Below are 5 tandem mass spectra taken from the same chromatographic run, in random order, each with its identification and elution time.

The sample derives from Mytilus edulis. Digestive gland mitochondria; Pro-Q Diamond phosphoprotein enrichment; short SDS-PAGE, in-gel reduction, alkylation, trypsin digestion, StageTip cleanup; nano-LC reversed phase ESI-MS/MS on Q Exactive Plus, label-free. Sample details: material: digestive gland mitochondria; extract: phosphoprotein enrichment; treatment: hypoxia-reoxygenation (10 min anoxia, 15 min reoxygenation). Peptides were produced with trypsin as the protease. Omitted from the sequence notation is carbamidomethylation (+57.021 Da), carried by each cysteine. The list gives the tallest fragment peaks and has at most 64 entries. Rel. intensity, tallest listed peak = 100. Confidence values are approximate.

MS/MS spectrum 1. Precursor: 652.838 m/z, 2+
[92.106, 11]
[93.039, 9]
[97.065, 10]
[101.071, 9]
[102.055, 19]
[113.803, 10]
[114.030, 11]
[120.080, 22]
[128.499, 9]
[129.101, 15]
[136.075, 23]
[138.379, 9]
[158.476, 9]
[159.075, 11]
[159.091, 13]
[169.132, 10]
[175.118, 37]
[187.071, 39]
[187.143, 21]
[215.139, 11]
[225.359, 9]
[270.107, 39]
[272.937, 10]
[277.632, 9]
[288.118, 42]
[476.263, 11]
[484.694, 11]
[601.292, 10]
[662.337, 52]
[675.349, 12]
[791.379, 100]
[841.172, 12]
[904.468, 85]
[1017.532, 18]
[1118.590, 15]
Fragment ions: Imm-E 102.055, a2 159.075, Imm-W 159.091, y1 175.118, b2 187.071, int. TL-CO 187.143, int. TL 215.139, b3-H2O 270.107, b3 288.118, y4 476.263, y5 662.337, y6 791.379, y7 904.468, y9 1118.590
Proposed sequence: GETLLEWMGIR
Chance of being right: 99%
Eluted at 144.4 min

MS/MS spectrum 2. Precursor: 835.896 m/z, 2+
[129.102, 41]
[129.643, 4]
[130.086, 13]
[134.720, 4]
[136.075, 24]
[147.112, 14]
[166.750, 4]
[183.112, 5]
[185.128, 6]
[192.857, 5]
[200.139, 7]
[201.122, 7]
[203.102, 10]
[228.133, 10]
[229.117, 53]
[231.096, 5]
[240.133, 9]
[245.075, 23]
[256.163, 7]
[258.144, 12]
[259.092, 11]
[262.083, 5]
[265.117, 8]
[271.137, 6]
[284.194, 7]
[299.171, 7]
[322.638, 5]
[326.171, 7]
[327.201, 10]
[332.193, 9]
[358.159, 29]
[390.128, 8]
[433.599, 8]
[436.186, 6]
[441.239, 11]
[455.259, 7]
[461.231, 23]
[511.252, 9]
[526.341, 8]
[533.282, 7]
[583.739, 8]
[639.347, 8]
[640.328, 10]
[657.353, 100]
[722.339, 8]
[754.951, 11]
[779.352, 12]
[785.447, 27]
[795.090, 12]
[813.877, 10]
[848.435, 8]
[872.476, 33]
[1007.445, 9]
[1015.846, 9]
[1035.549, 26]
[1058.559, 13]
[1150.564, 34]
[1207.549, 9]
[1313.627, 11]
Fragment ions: y1-H2O 129.102, y1-NH3 130.086, Imm-Y 136.075, y1 147.112, a2 201.122, b2 229.117, int. DE 245.075, y2-NH3 258.144, int. PVE 326.171, y3 332.193, b3 358.159, y4 461.231, int. PVEGQ 511.252, y6-H2O 639.347, y6-NH3 640.328, y6 657.353, y13++ 779.352, y7 785.447, y8 872.476, y9 1035.549, y10 1150.564, y11 1313.627
Proposed sequence: IDEYDYSKPVEGQK
Chance of being right: 99%
Eluted at 55.2 min

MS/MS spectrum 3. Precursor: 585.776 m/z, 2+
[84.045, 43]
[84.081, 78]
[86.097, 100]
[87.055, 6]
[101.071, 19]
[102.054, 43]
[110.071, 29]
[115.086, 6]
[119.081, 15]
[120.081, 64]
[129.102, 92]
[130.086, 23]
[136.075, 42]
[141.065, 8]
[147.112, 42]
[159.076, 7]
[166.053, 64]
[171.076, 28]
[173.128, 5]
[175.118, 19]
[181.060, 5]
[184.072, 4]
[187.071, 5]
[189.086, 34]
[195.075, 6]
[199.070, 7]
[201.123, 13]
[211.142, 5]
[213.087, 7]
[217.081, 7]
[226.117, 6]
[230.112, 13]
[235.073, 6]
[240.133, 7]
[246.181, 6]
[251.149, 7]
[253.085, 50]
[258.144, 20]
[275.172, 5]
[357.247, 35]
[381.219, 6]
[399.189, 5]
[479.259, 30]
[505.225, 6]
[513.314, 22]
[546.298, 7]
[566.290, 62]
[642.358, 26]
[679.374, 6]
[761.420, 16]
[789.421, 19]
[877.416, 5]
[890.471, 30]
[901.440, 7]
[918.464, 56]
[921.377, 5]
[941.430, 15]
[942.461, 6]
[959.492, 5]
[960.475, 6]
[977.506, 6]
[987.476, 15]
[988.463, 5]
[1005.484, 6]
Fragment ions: Imm-E-H2O 84.045, Imm-K-NH3 84.081, Imm-L/I 86.097, Imm-E 102.054, Imm-F 120.081, y1 166.053, y2-CH4SO 189.086, y2-H2O 235.073, y2 253.085, int. IDEF 505.225, b4 513.314, b5 642.358, b6 789.421, a7 890.471, b7-NH3 901.440, b7 918.464, a8 977.506, b8-H2O 987.476, b8-NH3 988.463, b8 1005.484
Proposed sequence: KRIDEFESM(+15.99)
Chance of being right: 99%
Eluted at 38.7 min

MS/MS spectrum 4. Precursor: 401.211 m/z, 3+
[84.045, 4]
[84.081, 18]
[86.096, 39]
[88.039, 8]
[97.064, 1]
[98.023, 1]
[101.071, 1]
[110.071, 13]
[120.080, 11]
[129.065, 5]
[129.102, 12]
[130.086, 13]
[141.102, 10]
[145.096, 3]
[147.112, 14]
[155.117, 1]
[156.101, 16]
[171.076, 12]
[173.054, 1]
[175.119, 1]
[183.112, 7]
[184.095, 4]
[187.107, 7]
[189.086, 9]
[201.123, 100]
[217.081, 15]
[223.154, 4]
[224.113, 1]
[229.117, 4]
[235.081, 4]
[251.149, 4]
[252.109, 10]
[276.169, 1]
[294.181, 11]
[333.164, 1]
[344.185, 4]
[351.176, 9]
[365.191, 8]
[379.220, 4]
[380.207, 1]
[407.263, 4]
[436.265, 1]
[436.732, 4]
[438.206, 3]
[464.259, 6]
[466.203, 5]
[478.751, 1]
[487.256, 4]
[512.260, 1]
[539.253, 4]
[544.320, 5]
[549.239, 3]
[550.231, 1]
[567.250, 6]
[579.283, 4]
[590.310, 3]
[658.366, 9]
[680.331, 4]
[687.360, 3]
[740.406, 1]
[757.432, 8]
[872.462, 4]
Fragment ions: Imm-K-NH3 84.081, Imm-L/I 86.096, a1 88.039, Imm-H 110.071, Imm-F 120.080, y1-H2O 129.102, y1-NH3 130.086, y1 147.112, int. TD-CO 189.086, a2 201.123, int. TD 217.081, int. HI-CO 223.154, int. NH-CO 224.113, b2 229.117, int. HI 251.149, int. NH 252.109, y2-H2O 276.169, y2 294.181, int. VNH 351.176, int. NHI 365.191, y6++ 379.220, y3 407.263, y7++ 436.732, int. VNHI 464.259, int. DVNH 466.203, y8++ 487.256, int. NHIF 512.260, y4 544.320, y5 658.366, y6-NH3 740.406, y6 757.432, y7 872.462
Proposed sequence: DITDVNHIFK
Chance of being right: 99%
Eluted at 88.6 min

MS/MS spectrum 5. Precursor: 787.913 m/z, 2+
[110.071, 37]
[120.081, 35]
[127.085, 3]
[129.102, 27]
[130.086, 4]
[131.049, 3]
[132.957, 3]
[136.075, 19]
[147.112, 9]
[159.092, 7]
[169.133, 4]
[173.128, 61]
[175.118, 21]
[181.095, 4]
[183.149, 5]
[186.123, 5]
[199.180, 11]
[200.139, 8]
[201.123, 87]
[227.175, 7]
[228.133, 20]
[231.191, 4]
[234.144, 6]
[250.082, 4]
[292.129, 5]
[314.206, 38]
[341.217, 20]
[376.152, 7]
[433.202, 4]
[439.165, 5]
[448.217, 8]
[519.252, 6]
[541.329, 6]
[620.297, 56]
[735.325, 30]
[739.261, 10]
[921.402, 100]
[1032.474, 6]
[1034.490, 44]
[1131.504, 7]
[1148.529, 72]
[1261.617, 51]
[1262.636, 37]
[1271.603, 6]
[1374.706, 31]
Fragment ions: Imm-W 159.092, a2 173.128, y1 175.118, int. IL-CO 199.180, int. LN-CO 200.139, b2 201.123, int. IL 227.175, int. LN 228.133, b3 314.206, int. ILN 341.217, y4 448.217, y5 519.252, b5 541.329, y6 620.297, y7 735.325, y8 921.402, y9 1034.490, y10-NH3 1131.504, y10 1148.529, y11 1261.617, y12 1374.706
Proposed sequence: TVILNIWDTAGSER
Chance of being right: 99%
Eluted at 113.6 min